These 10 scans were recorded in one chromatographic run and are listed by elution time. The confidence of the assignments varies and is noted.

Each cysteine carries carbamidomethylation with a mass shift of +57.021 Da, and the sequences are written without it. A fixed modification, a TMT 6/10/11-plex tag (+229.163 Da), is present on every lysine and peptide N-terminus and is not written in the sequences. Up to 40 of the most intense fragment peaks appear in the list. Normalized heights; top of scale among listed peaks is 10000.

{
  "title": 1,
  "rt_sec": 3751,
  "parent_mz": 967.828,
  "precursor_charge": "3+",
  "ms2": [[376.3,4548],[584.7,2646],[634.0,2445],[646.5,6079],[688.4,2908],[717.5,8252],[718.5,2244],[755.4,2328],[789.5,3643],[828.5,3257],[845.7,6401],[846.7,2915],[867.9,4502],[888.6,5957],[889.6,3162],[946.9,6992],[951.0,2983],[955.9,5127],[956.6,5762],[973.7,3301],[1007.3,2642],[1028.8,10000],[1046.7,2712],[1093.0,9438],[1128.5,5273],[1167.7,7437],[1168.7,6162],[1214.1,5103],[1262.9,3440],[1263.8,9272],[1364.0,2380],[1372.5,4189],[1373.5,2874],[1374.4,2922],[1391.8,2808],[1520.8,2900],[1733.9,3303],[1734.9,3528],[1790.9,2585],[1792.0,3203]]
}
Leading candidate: SLEETVSASEEEN(+0.98)VGHQQAGNVK
Probability correct: 45%
Other contenders: SLEETVSASEEENVGHQQAGNVK via the M+1 peak, probability 45%
Either deamidation, or the instrument picked a heavier isotope.
Protein's organism: Homo sapiens; Measured neutral mass: 2900.462 Da
Annotated peaks for the leading candidate: y1 376.3, y4 646.5, y5 717.5, y6 845.7, y7 973.7, y9 1167.7, y10++ 634.0, y17++ 1007.3, b4 688.4, b5 789.5, b6 888.6, b8 1046.7, b11 1391.8, b12 1520.8, b14++ 867.9, b15 1792.0, b18++ 1093.0, b19++ 1128.5, b21++ 1214.1, b22++ 1263.8, y6-NH3 828.5, y9++ or y14-H2O+++ 584.7, y5 13C 718.5, y6 13C 846.7, b6 13C 889.6, y9 13C 1168.7

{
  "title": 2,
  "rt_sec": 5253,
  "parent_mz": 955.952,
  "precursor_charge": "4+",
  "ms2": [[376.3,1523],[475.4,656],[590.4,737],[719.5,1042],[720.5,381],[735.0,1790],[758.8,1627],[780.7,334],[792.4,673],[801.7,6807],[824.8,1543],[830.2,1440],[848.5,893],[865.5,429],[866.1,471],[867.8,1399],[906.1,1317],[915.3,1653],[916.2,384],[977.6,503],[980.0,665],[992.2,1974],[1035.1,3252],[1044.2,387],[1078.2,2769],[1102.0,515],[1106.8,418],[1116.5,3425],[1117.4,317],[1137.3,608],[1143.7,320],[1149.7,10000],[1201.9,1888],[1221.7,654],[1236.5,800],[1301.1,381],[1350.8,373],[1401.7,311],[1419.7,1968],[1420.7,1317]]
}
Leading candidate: CGSGPVHISGQHLVAVEEDAES(-18.01)EDEEEEDVK
Probability correct: 50%
Other contenders: CGSGPVHISGQHLVAVEED(-18.01)AESEDEEEEDVK, probability 10%; CGSGPVHISGQHLVAVEEDAESED(-18.01)EEEEDVK, probability 10%; CGSGPVHISGQHLVAVEEDAESE(-18.01)DEEEEDVK, probability 5%
Positional isomers that this scan does not fully resolve.
Measured neutral mass: 3819.779 Da
Annotated peaks for the leading candidate: y1 376.3, y2 475.4, y3 590.4, y4 719.5, y5 848.5, y6 977.6, y8 1221.7, y9 1350.8, y10 1419.7, b13++ 780.7, b14++ 830.2, b15++ 865.5, b16++ 915.3, b18++ 1044.2, b19+++ 735.0, b20++ 1137.3, b20+++ 758.8, b21++ 1201.9, b21+++ 801.7, b22++ 1236.5, b22+++ 824.8, b26+++ 992.2, b29+++ 1116.5, b30+++ 1149.7, y10-H2O 1401.7, y13++ or b23+++ 867.8, b16-H2O++ or b24+++ 906.1, b27+++ or b18-H2O++ 1035.1, y4 13C 720.5, y10 13C 1420.7

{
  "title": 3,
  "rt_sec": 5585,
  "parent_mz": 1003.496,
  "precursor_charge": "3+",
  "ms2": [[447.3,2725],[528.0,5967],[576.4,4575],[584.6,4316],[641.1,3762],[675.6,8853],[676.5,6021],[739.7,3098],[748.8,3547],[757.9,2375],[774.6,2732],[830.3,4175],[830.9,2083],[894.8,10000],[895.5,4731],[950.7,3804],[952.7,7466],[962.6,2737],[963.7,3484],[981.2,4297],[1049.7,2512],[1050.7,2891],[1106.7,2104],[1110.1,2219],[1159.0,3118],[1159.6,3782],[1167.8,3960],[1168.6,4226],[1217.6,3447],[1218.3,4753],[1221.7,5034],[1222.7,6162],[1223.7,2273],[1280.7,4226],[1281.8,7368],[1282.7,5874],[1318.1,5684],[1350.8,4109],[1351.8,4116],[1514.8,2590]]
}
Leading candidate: HEQADEDLLSQYEN(+0.98)GSSTVVEAK
Probability correct: 90%
Other contenders: none close
Chemical formula: C122[13C]8H204N30[15N]2O49; Protein's organism: Homo sapiens; Measured neutral mass: 3007.466 Da; Residues the ladder does not order: H1-D7, S10-Q11, S17-T18, A22-K23
Annotated peaks: y2 447.3, y3 576.4, y4 675.6, y5 774.6, y7 962.6, y8 1049.7, y9 1106.7, y10 1221.7, y11 1350.8, b7++ 528.0, b8++ 584.6, b9 1280.7, b9++ 641.1, b11++ 748.8, b12++ 830.3, b13++ 894.8, b19++ 1167.8, b20++ 1217.6, b21++ 1281.8, y11 13C 1351.8

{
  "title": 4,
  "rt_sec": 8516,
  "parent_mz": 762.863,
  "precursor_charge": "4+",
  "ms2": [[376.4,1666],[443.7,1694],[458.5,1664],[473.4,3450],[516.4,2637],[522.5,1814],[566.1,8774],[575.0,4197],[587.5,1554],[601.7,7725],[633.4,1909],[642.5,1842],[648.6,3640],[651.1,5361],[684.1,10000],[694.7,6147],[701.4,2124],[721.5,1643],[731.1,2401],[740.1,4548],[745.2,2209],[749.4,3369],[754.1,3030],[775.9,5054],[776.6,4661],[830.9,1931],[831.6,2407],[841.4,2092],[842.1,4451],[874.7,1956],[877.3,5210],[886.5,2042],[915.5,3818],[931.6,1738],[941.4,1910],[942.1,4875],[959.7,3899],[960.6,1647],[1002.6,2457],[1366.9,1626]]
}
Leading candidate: M(+15.99)NDADSTSVEAMYSVASQCLHEK via the M+1 peak
Probability correct: 98%
Other contenders: none close
Chemical formula: C120[13C]8H205N31[15N]2O46S3; Protein's organism: Homo sapiens; Measured neutral mass: 3047.423 Da (M+1 peak); Residues the ladder does not order: M1-V9, C19-L20, H21-E22
Annotated peaks: y1 376.4, y3 642.5, y5 915.5, y5++ 458.5, y6++ 522.5, y7++ 566.1, y8++ 601.7, y9++ 651.1, y10++ 694.7, y11++ 775.9, y12++ 841.4, y13++ 877.3, y14++ 941.4, b11++ 684.1, b12++ 749.4, b13++ 830.9, b14++ 874.7, b16++ 959.7

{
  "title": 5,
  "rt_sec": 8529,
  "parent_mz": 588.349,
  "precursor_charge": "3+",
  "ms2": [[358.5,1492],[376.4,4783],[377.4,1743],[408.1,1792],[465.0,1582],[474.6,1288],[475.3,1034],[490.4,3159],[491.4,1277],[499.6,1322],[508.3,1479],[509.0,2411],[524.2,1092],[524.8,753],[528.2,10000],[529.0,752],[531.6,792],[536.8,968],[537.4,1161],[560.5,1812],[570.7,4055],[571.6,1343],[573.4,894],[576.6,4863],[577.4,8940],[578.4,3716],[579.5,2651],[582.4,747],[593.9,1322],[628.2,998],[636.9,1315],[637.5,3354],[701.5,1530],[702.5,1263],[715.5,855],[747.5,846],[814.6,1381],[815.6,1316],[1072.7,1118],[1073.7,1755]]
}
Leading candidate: MVAGLLNSGISNK via the M+1 peak
Probability correct: 99%
Other contenders: none close
Chemical formula: C71[13C]8H138N18[15N]2O22S; Protein's organism: Homo sapiens; Measured neutral mass: 1762.025 Da (M+1 peak); Residues the ladder does not order: M1-L6
Annotated peaks: y1 376.4, y2 490.4, y3 577.4, y5 747.5, b6 814.6, b6++ 408.1, b7++ 465.0, b8++ 508.3, b9 1072.7, b9++ 536.8, b11++ 636.9, b8-H2O++ 499.6, b9-H2O++ 528.2, y3-NH3 or a4 560.5, b5 or y12++ 701.5, prec-H2O+++ 582.4, y1 13C 377.4, y2 13C 491.4, y3 13C 578.4

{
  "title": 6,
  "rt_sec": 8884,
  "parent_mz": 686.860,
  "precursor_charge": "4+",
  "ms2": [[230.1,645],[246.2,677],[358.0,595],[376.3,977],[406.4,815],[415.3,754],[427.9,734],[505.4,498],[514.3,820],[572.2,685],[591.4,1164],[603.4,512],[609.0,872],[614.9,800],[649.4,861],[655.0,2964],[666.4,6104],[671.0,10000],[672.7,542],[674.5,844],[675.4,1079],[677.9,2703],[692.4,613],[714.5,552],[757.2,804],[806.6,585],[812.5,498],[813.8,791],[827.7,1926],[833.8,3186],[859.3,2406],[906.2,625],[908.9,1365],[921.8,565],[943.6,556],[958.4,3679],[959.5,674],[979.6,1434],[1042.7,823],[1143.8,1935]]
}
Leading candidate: ILM(+15.99)AIDSELVDRDVVHTSEEAR via the M+1 peak
Probability correct: 99%
Other contenders: none close
Chemical formula: C113[13C]4H196N31[15N]O41S; Protein's organism: Homo sapiens; Measured neutral mass: 2743.411 Da (M+1 peak); Residues the ladder does not order: I1-M3, I5-D6, S7-E8, V10-D13, S18-E20, A21-R22
Annotated peaks: y2 246.2, y5 591.4, y6 692.4, y7++ 415.3, y9++ 514.3, y13++ 757.2, y14++ 813.8, y16++ 921.8, y16+++ 614.9, b3 603.4, b4 674.5, b13++ 859.3, b14++ 908.9, b15++ 958.4, b20+++ 833.8, y7-NH3 812.5

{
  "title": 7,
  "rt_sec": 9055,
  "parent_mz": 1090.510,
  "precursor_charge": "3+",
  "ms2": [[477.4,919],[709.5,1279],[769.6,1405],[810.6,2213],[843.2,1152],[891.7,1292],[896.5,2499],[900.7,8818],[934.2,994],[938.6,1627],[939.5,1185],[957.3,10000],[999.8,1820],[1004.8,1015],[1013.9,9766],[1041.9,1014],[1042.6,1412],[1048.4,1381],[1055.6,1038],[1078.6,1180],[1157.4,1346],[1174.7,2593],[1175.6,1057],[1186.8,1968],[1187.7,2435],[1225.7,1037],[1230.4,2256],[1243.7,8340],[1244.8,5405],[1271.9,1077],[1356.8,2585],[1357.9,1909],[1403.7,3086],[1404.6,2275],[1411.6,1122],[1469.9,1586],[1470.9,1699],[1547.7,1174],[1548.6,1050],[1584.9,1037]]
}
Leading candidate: VECYDYDN(+0.98)DGSHDLIGTFQTTMTK
Probability correct: 75%
Other contenders: none close
Measured neutral mass: 3268.508 Da
Annotated peaks: y2 477.4, y4 709.5, y5 810.6, y6 938.6, y8 1186.8, y9 1243.7, y10 1356.8, y11 1469.9, y12 1584.9, y17++ 1048.4, y19++ 1187.7, b5 896.5, b7 1174.7, b13++ 900.7, b14++ 957.3, b15++ 1013.9, b16++ 1042.6, y9-H2O 1225.7, y6 13C 939.5, b7 13C 1175.6, y9 13C 1244.8, y10 13C 1357.9

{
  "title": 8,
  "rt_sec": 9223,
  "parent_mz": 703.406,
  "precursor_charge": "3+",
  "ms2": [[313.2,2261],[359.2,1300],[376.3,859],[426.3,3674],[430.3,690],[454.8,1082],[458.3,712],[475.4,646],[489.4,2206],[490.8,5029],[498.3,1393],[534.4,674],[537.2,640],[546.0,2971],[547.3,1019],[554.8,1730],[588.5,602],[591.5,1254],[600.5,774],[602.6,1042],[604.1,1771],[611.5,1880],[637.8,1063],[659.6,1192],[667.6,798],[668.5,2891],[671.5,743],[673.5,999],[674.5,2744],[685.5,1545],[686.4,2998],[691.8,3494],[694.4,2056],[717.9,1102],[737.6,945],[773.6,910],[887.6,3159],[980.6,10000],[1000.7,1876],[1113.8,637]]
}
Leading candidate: ALVSHNGSLINVGSLLQ(+0.98)R
Probability correct: 90%
Other contenders: none close
Chemical formula: C89[13C]4H159N26[15N]O28; Protein's organism: Homo sapiens; Measured neutral mass: 2107.196 Da; Residues the ladder does not order: A1-S4, G13-R18
Annotated peaks: y6 674.5, y7 773.6, y8 887.6, y9 1000.7, y10 1113.8, y13++ 686.4, b4 600.5, b6++ 426.3, b7++ 454.8, b9++ 554.8, b10++ 611.5, b11++ 668.5, b12++ 717.9, b9-H2O++ 546.0, b10-H2O++ 602.6, b11-H2O++ 659.6, b5 or b13-H2O++ 737.6

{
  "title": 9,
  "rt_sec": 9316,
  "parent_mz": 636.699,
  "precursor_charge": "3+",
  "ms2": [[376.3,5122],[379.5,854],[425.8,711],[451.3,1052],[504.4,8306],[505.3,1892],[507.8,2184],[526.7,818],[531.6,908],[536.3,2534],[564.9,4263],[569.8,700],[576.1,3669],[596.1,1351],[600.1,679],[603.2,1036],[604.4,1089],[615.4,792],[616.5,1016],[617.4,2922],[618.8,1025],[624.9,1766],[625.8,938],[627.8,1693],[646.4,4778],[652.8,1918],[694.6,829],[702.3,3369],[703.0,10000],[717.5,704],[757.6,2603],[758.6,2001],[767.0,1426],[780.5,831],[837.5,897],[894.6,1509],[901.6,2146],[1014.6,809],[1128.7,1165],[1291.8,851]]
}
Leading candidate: unidentified
Measured neutral mass: 1907.075 Da

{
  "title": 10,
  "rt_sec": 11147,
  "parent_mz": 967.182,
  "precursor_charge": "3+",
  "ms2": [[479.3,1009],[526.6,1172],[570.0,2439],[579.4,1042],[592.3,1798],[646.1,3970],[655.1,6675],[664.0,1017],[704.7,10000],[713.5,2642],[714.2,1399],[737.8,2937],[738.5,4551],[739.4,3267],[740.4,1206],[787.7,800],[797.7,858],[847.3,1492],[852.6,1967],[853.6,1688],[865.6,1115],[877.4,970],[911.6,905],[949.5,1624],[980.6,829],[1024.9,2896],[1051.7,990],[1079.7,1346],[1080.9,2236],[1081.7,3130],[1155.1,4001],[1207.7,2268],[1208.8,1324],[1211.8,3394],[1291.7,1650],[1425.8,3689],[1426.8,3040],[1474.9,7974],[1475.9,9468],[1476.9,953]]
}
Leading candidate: HLVTGQN(+0.98)ASSTVPAVQNLLFLCGSR
Probability correct: 70%
Other contenders: HLVTGQ(+0.98)NASSTVPAVQNLLFLCGSR, probability 10%
Positional isomers that this scan does not fully resolve.
Measured neutral mass: 2898.524 Da
Annotated peaks for the leading candidate: y4 479.3, y5 592.3, y6 739.4, y7 852.6, y9 1079.7, y10 1207.7, y13 1474.9, y13++ 737.8, y14++ 787.7, b3 579.4, b6 865.6, b7 980.6, b8 1051.7, b8++ 526.6, b9++ 570.0, b11++ 664.0, b12 1425.8, b12++ 713.5, b14++ 797.7, b15++ 847.3, b18++ 1024.9, b20++ 1155.1, b12-H2O++ 704.7, y6 13C 740.4, y10 13C 1208.8, b12 13C 1426.8

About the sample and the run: This sample is of Homo sapiens origin. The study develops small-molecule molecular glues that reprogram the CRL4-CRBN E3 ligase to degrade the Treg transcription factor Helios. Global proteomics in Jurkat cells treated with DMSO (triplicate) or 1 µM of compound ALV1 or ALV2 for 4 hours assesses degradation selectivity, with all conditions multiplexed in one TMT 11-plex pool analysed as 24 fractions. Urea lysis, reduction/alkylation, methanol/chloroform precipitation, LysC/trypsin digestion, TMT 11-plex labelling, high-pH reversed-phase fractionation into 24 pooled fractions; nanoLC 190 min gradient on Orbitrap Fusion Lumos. The sample: run type: fraction series; strain: Jurkat; material: cells; health: T-cell acute lymphoblastic leukemia cell line; time: 4 hours; tmt channels: vehicle (DMSO) x3, ALV1 1 µM, ALV2 1 µM; fraction: 16. Proteolytic enzyme: trypsin. Which instrument and fragmentation? Orbitrap Fusion Lumos and CID. Fragment masses are of low resolution, good to about 0.5 m/z.